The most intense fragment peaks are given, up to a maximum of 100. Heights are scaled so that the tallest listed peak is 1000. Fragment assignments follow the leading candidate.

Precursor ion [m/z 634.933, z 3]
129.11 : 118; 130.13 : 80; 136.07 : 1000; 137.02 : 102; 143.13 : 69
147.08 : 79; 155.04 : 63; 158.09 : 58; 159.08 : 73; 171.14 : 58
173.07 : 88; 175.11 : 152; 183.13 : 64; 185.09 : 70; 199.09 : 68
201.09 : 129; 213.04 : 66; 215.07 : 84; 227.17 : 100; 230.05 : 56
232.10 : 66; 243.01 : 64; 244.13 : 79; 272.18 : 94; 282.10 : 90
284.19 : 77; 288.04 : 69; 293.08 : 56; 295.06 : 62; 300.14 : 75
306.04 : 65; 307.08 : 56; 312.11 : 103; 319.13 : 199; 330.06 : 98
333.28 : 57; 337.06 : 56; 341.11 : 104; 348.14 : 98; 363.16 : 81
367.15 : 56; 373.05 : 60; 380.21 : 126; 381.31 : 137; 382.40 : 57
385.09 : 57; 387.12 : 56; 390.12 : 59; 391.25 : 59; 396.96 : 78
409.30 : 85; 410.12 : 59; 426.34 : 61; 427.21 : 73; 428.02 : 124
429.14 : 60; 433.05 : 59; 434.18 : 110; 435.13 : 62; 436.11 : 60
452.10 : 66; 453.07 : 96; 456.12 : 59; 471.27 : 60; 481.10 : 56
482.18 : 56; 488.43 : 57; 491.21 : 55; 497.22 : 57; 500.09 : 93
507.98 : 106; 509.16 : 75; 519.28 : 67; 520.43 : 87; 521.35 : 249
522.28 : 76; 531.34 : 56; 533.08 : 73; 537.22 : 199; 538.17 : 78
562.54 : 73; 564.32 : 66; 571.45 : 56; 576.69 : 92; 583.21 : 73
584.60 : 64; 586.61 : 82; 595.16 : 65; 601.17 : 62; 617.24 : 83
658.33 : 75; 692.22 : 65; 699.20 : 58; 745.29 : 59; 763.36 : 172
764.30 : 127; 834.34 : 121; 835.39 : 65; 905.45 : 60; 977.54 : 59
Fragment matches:
  158.09 y1-NH3
  175.11 y1
  215.07 y2-NH3
  232.10 y2
  319.13 y3
  434.18 y4
  453.07 y9^2+
  521.35 y5
  522.28 y5 13C
  601.17 b6-H3PO4
  617.24 y6-NH3
  699.20 b6
  745.29 y7-H2O
  763.36 y7
  834.34 y8
  835.39 y8 13C
  905.45 y9
Ranking:
* DSSS[Phospho]LEPMAAAELSDSGR | uncertain, 60%
* DS[Phospho]SSLEPMAAAELSDSGR | outside chance, 20%
* DSS[Phospho]SLEPMAAAELSDSGR | outside chance, 15%
The peaks do not settle the modification site.
From protein: (E3-independent) E2 ubiquitin-conjugating enzyme UBE2O (Ube2o, Q6ZPJ3) | Protein positions: 1162-1179

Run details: The sample was prepared from Mus musculus. Source instrument: Orbitrap Fusion Lumos. The fragment scans are low resolution (about ±0.5 m/z).